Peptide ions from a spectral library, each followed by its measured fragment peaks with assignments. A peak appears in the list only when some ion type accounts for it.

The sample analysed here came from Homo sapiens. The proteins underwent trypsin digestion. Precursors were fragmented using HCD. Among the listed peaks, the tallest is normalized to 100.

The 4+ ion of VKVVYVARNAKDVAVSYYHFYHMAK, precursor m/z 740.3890
110.071 (I=9) (imm. H), 129.102 (I=100) (y1-18), 130.086 (I=4) (y1-17), 136.075 (I=11) (imm. Y), 147.113 (I=6) (y1), 171.149 (I=8) (int VV-28),
199.144 (I=5) (int VV), 218.149 (I=10) (y2), 228.170 (I=29) (b2), 263.138 (I=4) (int VY), 309.228 (I=6) (b3-18), 327.238 (I=21) (b3),
349.190 (I=10) (y3), 362.205 (I=3) (int VVY), 448.195 (I=4) (int YHF), 467.223 (I=6) (y7^2+), 486.248 (I=8) (y4), 548.752 (I=4) (y8^2+),
649.310 (I=10) (y5), 672.395 (I=4) (b12^2+), 673.798 (I=5) (y10^2+), 715.623 (I=8) (y24^4+), 715.871 (I=19) (y24^4+ isotope), 716.122 (I=9) (y24^4+ 2nd isotope),
758.852 (I=4) (y12^2+), 790.728 (I=4) (y20^3+), 796.379 (I=18) (y6), 845.084 (I=15) (y21^3+), 845.417 (I=27) (y21^3+ isotope), 865.896 (I=4) (y14^2+),
878.107 (I=30) (y22^3+), 911.132 (I=47) (y23^3+), 911.464 (I=89) (y23^3+ isotope), 933.435 (I=16) (y7), 953.832 (I=4) (y24^3+), 1013.559 (I=3) (b18^2+),
1096.500 (I=11) (y8), 1259.560 (I=6) (y9), 1346.595 (I=15) (y10), 1445.659 (I=5) (y11)
Probability: 99%